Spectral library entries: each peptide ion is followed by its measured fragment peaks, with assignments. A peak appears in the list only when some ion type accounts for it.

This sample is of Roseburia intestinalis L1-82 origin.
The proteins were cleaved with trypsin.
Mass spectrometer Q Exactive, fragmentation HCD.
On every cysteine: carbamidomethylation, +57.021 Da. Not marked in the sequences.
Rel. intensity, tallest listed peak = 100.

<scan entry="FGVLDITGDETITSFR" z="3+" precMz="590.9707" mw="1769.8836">
<moz>129.102 157.097 158.092 159.076 173.056 175.119 177.102 187.144 201.123 205.097 207.113 215.139 217.097 229.118 235.107 245.077 270.181 274.103 302.098 304.165 305.159 322.187 328.186 330.165 385.208 387.184 389.254 392.192 403.145 409.219 417.250 492.256 493.239 504.282 510.267 514.266 532.276 617.365 623.350 645.360 724.398 746.407 835.430 853.440 918.456 968.467 1007.478 1025.489 1108.526 1126.537 1130.534</moz>
<height>6 2 4 3 5 16 4 15 11 19 5 7 2 9 4 6 2 10 3 19 7 7 4 3 5 2 3 3 5 26 3 3 3 3 100 5 15 3 35 4 24 2 6 7 3 4 6 9 6 4 3</height>
<ann>"internal-GV-CO" "internal-GV" "y1-NH3" "internal-TG" "internal-GD" "y1" "a2" "internal-IT-CO" "internal-LD-CO" "b2" "internal-SF-CO" "internal-IT" "internal-SF-H2O" "internal-LD" "internal-SF" "internal-DE" "internal-GVL" "internal-TGD" "internal-GDE" "b3" "y2-NH3" "y2" "internal-VLD" "internal-DIT" "internal-GVLD" "internal-DITG" "a4" "y3-NH3" "internal-TGDE" "y3" "b4" "y4-H2O" "y4-NH3" "a5" "y4" "b5-H2O" "b5" "a6" "y5" "b6" "y6" "b7" "y7-H2O" "y7" "b9" "y8" "y9-H2O" "y9" "y10-H2O" "y10" "b11-H2O"</ann>
</scan>
Confidence: very high

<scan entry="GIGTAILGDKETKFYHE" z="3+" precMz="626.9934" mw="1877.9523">
<moz>136.076 143.118 171.113 212.103 228.134 230.113 285.119 343.197 382.209 448.181 595.249 683.834 740.380 775.898 824.391 845.922 854.929 855.431 1253.578 1366.663</moz>
<height>28 100 23 24 14 9 32 13 5 7 7 15 10 6 6 5 15 18 13 7</height>
<ann>"immonium Y" "a2" "b2" "internal-GTA-H2O" "b3" "internal-GTA" "y2" "internal-IGTA" "b5-H2O" "y3" "y4" "y11++" "y12++" "y13++" "y6" "y15-H2O++" "y15++" "y15++ M+1" "y10" "y11"</ann>
</scan>
Confidence: very high

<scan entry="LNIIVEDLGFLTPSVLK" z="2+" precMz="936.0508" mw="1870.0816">
<moz>129.102 130.086 143.118 147.113 167.081 171.113 185.092 185.165 197.128 199.180 200.139 201.123 211.107 213.160 215.139 227.175 228.134 229.118 242.186 260.197 266.150 284.160 286.139 313.223 341.218 342.202 344.145 397.244 426.307 440.287 454.302 543.350 553.371 644.397 757.481 797.443 904.549 961.571 1074.654 1189.682 1318.726 1417.791 1530.874</moz>
<height>15 3 3 7 3 5 4 7 3 6 11 6 9 8 4 7 100 6 3 8 5 9 3 5 58 3 3 4 4 8 10 50 3 17 9 3 6 19 8 10 18 19 7</height>
<ann>"y1-H2O" "y1-NH3" "internal-LG-CO" "y1" "internal-PS-H2O" "internal-LG" "internal-PS" "internal-IV-CO" "internal-LT-H2O" "internal-II-CO" "a2" "internal-VE-CO" "b2-NH3" "internal-IV" "internal-LT" "internal-II" "b2" "internal-VE" "y2-H2O" "y2" "internal-PSV-H2O" "internal-PSV" "internal-DLG" "a3" "b3" "internal-IVE" "internal-VED" "internal-PSVL" "a4" "internal-NIIV" "b4" "y5" "b5" "y6" "y7" "b7" "y8" "y9" "y10" "y11" "y12" "y13" "y14"</ann>
</scan>
Confidence: very high

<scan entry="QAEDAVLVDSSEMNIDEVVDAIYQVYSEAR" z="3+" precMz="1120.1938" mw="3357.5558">
<moz>245.077 246.091 246.156 286.139 292.129 300.155 316.114 329.145 343.161 344.145 375.198 387.150 391.197 399.224 426.163 427.145 444.173 462.231 472.204 497.199 498.182 515.210 586.284 596.267 597.251 614.278 625.294 699.365 709.350 710.334 724.361 727.361 808.418 809.408 826.429 835.393 852.420 941.454 1015.484 1128.568 1199.605 1226.552 1314.632 1413.701 1489.646 1512.767 1641.821 1756.840</moz>
<height>17 6 30 14 10 8 10 10 6 12 12 10 5 8 7 18 8 41 6 7 26 20 7 10 24 38 47 5 7 13 33 29 6 8 28 6 45 8 100 37 32 9 64 51 6 14 6 19</height>
<ann>"internal-ED" "internal-MN" "y2" "internal-DAV" "internal-YQ" "internal-DAI" "internal-AED" "b3" "internal-NID" "internal-DEV" "y3" "internal-AEDA" "internal-YQV" "internal-DAVL" "b4-H2O" "b4-NH3" "b4" "y4" "internal-NIDE" "b5-H2O" "b5-NH3" "b5" "a6" "b6-H2O" "b6-NH3" "b6" "y5" "a7" "b7-H2O" "b7-NH3" "y6" "b7" "b8-H2O" "b8-NH3" "b8" "y7-NH3" "y7" "b9" "y8" "y9" "y10" "b12-H2O" "y11" "y12" "b14" "y13" "y14" "y15"</ann>
</scan>
Confidence: very high

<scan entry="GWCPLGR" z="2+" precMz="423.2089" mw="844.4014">
<moz>70.066 86.097 133.043 159.092 175.119 216.113 232.140 244.108 301.657 345.224 442.277 602.308</moz>
<height>20 100 35 7 15 25 5 17 5 4 45 28</height>
<ann>"immonium P" "immonium L/I" "immonium C(cam)" "immonium W" "y1" "a2" "y2" "b2" "y5++" "y3" "y4" "y5"</ann>
</scan>
Confidence: very high